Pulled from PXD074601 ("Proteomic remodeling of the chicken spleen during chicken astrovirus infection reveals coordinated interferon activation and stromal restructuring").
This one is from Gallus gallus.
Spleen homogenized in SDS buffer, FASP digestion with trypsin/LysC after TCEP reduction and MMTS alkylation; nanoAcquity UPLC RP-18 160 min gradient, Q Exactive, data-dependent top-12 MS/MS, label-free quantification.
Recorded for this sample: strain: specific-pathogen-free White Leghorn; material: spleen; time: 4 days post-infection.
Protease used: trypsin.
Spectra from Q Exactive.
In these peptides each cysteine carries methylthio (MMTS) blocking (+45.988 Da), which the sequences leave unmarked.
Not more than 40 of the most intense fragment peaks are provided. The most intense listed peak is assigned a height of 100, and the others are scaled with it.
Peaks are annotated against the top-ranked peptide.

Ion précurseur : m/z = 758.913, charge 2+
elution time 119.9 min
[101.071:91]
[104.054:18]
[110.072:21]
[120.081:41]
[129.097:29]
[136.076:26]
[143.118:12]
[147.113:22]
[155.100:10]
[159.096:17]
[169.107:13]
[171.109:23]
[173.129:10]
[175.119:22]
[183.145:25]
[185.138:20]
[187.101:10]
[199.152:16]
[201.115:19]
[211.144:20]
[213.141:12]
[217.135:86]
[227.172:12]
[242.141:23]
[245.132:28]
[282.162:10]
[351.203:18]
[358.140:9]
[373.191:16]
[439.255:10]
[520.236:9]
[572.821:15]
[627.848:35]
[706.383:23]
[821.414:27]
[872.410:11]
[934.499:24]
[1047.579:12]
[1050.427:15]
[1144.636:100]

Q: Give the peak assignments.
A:
m/z 101.071: immonium Q
m/z 104.054: immonium M
m/z 120.081: immonium F
m/z 147.113: y1
m/z 211.144: internal PL
m/z 217.135: a2
m/z 245.132: b2
m/z 351.203: y3
m/z 373.191: b3
m/z 439.255: internal PLLD
m/z 572.821: y10++
m/z 627.848: y11-H2O++
m/z 706.383: y6
m/z 821.414: y7
m/z 934.499: y8
m/z 1047.579: y9
m/z 1144.636: y10

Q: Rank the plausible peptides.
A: MLQPLLDNQIGFK
Confidence: very high, 99%

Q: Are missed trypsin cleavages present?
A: No site was missed.

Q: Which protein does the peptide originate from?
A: Proteasome subunit beta 1 (PSMB1, A0A8V0XYZ5), residues 173 to 185.

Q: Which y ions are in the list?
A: y1, y3, y6, y7, y8, y9 and y10.